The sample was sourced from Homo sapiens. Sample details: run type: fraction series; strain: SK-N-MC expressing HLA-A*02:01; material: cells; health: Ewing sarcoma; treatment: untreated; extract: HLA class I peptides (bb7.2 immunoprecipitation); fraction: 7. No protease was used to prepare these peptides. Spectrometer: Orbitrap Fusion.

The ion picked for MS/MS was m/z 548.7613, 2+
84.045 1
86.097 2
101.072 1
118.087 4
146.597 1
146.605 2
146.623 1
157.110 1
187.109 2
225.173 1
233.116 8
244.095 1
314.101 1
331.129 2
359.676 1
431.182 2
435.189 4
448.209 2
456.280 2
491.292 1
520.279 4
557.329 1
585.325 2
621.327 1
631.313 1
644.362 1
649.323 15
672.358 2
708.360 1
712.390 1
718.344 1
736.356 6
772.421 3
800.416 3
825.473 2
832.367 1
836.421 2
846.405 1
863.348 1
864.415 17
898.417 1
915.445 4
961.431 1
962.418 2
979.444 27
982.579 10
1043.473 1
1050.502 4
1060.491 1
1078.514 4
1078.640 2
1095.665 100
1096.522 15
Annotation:
- 118.087: y1
- 233.116: y2
- 448.209: y4
- 435.189: b3
- 649.323: b5
- 736.356: b6
- 864.415: b7
- 979.444: b8
- 431.182: y4-NH3
- 585.325: b5-CH4SO
- 631.313: b5-H2O
- 672.358: b6-CH4SO
- 718.344: b6-H2O
- 359.676: b6-H2O 2+
- 800.416: b7-CH4SO
- 846.405: b7-H2O
- 915.445: b8-CH4SO
- 961.431: b8-H2O
- 962.418: b8-NH3
- 621.327: a5
- 708.360: a6
- 836.421: a7
- 1096.522: precursor
- 331.129: internal SQD
- 84.045: immonium Q-NH3
- 86.097: immonium L/I
- 101.072: immonium Q
Proposed peptides:
* RMM(ox)ITSQDV - tentative, 55%
* RM(ox)MITSQDV - tentative, 45%
Observed mass: 1095.508 Da